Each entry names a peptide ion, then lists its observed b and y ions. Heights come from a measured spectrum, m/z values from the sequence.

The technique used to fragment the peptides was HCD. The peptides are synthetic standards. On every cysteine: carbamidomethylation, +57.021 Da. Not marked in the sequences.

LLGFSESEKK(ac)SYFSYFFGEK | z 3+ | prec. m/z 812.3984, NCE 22
147.11 2 y1
227.18 28 b2
284.20 9 b3
333.18 4 y3
431.27 5 b4
480.25 3 y4
512.74 4 y8++
518.30 1 b5
581.31 5 b10++
594.27 2 y9++
624.83 8 b11++
627.31 5 y5
647.34 2 b6
706.36 9 b12++
722.84 2 y11++
779.89 7 b13++
786.89 2 y12++
790.38 8 y6
823.41 3 b14++
851.41 2 y13++
863.41 2 b8
877.41 21 y7
894.93 7 y14++
959.45 6 y15++
978.47 1 b16++
991.51 1 b9
1002.96 29 y16++
1024.48 23 y8
1076.50 8 y17++
1105.01 100 y18++
1161.55 9 y19++
1187.54 7 y9
1248.65 2 b11
1274.57 4 y10
1411.71 1 b12

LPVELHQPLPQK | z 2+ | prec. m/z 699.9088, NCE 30
147.11 11 y1
211.14 18 b2
275.17 5 y2
310.21 6 b3
372.22 100 y3
409.23 6 b7++
424.24 3 y7++
439.26 28 b4
457.76 9 b8++
480.78 3 y8++
485.31 3 y4
514.30 7 b9++
545.31 7 y9++
552.34 9 b5
582.36 41 y5
594.84 10 y10++
626.86 3 b11++
643.37 84 y11++
689.40 17 b6
710.42 8 y6
817.46 39 b7
847.48 30 y7
914.51 20 b8
960.56 17 y8
1027.59 40 b9
1089.61 24 y9
1188.67 20 y10
1252.70 4 b11

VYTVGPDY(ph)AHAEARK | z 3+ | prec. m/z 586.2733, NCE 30
147.11 9 y1
263.14 27 b2
364.19 9 b3
374.25 8 y3
503.29 3 y4
513.23 7 y8++
570.75 3 y9++
574.33 9 y5
619.27 25 y10++
647.78 100 y11++
697.32 22 y12++
711.39 8 y6
747.84 24 y13++
782.43 4 y7
829.37 9 y14++
1025.46 3 y8